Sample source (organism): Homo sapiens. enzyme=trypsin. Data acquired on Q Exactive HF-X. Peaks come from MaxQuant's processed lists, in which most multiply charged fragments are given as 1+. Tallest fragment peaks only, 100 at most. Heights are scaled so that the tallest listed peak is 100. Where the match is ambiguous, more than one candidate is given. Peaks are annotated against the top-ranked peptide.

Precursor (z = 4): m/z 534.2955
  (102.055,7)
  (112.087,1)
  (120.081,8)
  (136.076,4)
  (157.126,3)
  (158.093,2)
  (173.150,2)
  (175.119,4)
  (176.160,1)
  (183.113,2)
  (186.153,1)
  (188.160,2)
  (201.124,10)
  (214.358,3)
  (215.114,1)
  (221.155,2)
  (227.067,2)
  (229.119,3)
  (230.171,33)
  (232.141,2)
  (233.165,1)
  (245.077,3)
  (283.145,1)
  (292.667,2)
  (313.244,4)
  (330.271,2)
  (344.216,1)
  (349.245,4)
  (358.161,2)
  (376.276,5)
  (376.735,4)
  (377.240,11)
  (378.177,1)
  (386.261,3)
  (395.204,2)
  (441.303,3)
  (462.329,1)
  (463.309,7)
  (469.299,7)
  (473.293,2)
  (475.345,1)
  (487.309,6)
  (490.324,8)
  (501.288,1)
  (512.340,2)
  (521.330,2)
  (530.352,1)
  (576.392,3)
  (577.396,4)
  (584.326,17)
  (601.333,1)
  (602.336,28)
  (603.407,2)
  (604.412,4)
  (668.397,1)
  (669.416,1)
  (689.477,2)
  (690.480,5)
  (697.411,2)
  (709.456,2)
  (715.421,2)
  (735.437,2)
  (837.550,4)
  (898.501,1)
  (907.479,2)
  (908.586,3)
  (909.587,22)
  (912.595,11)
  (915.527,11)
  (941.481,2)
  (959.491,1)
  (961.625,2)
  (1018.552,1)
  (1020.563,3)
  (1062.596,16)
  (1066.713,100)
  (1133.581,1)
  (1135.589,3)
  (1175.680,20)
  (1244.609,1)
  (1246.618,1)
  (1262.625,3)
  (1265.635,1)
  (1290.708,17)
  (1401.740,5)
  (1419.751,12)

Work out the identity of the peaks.
175.12 [y1] | 232.14 [y2] | 395.20 [y3] | 376.74 [y4(2+)] | 915.53 [y5] | 1062.60 [y6] | 1175.68 [y7] | 1290.71 [y8] | 1419.75 [y9] | 487.31 [b2] | 602.34 [b3] | 715.42 [b4] | 959.49 [b6] | 158.09 [y1-17] | 215.11 [y2-17] | 378.18 [y3-17] | 735.44 [y4-17] | 898.50 [y5-17] | 1401.74 [y9-18] | 469.30 [b2-18] | 584.33 [b3-18] | 292.67 [b3-18(2+)] | 697.41 [b4-18] | 941.48 [b6-18] | 102.06 [a1] | 358.16 [int. DLE] | 668.40 [int. FYK[+229.1629]] | 112.09 [immonium R-17] | 120.08 [immonium F] | 136.08 [immonium Y] | 230.17 [cleaved tag]

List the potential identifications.
- EK[+229.1629]DLEDLFYK[+229.1629]YGR [firm, 99%]

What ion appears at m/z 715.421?
For m/z 715.421, the assignment is b4: the first 4 residues (EKDL), charge 1+.

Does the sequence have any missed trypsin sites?
2: after K2 and K10.

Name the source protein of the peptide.
Serine/arginine-rich splicing factor 9 (SRSF9, Q13242), residues 27 to 39.

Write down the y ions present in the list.
y1, y2, y3, y4, y5, y6, y7, y8 and y9.